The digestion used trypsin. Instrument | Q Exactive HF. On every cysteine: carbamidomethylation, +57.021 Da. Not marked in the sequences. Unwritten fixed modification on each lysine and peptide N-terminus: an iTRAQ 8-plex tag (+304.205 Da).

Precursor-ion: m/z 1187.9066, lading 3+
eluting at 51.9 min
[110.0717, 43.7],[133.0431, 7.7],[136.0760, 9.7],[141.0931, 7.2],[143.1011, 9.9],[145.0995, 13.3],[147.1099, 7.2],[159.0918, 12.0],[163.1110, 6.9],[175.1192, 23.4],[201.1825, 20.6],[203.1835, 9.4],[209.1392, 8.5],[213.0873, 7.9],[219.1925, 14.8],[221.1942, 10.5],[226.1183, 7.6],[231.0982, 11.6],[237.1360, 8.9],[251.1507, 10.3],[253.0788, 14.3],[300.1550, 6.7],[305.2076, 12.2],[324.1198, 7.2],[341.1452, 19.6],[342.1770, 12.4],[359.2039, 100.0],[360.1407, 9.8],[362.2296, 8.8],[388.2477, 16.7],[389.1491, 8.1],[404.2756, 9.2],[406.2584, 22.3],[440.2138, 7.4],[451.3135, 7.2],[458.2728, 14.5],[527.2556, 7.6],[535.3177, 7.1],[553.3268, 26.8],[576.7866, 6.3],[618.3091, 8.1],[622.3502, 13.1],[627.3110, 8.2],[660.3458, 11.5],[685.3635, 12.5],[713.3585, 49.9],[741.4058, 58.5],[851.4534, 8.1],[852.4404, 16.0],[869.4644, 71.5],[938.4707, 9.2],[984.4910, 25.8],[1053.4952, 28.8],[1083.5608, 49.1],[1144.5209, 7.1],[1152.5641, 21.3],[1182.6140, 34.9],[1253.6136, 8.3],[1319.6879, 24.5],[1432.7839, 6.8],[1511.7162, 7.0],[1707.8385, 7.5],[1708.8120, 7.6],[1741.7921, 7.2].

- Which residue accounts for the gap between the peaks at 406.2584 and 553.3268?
  The residue matching the gap of 147.0684 is phenylalanine (F), residue mass 147.0684.

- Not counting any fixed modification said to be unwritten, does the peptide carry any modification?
  Negative.

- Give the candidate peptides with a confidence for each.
  TFCPQDVTEETEICDLHVVDQPWVPSR [99%]

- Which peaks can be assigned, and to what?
  110.0717  imm. H
133.0431  imm. C(cam)
159.0918  imm. W
175.1192  y1
209.1392  int(HV-CO)
213.0873  int(TE-H2O)
226.1183  int(PQ)
231.0982  int(TE)
237.1360  int(HV)
251.1507  int(LH)
341.1452  int(PQD)
342.1770  y3-NH3
359.2039  y3
360.1407  int(TEE)
389.1491  int(ICD)
406.2584  b1
440.2138  int(PQDV)
458.2728  y4
535.3177  b2-H2O
553.3268  b2
660.3458  y11^2
685.3635  a3
713.3585  b3
741.4058  y6
851.4534  y7-H2O
852.4404  y7-NH3
869.4644  y7
938.4707  b5
984.4910  y8
1053.4952  b6
1083.5608  y9
1152.5641  b7
1253.6136  b8
1319.6879  y11
1432.7839  y12
1707.8385  y14
1741.7921  b12

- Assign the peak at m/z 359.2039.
  It is y3 at m/z 359.2039: the last 3 residues (PSR), charge 1+.